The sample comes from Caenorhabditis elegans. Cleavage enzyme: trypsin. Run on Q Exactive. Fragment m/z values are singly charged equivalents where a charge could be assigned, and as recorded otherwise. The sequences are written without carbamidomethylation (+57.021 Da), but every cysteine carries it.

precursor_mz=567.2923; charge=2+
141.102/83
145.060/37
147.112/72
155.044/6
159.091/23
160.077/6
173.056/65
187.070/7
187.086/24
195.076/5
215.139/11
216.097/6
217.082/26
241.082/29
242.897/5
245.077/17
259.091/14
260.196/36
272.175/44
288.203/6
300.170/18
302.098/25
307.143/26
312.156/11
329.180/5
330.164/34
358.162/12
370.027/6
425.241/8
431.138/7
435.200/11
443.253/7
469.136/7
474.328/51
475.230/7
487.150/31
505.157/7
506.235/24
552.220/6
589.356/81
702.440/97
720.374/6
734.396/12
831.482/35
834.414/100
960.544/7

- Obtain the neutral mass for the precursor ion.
  Take the m/z, subtract 1.00728, multiply what remains by 2, and you get 1132.570 Da.

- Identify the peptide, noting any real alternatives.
  LWNTLAQCK
Estimated confidence: strong, 95%

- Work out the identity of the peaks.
  m/z 147.112: y1
m/z 159.091: immonium W
m/z 272.175: a2
m/z 300.170: b2
m/z 307.143: y2
m/z 329.180: NTL internal
m/z 435.200: y3
m/z 506.235: y4
m/z 720.374: y6
m/z 834.414: y7
Likely co-fragmented peptide: GDEELDTLIK [z=2] - b2 173.056, y2 260.196, b3 302.098, b4 431.138, y4 474.328, y5 589.356, y6 702.440, y7 831.482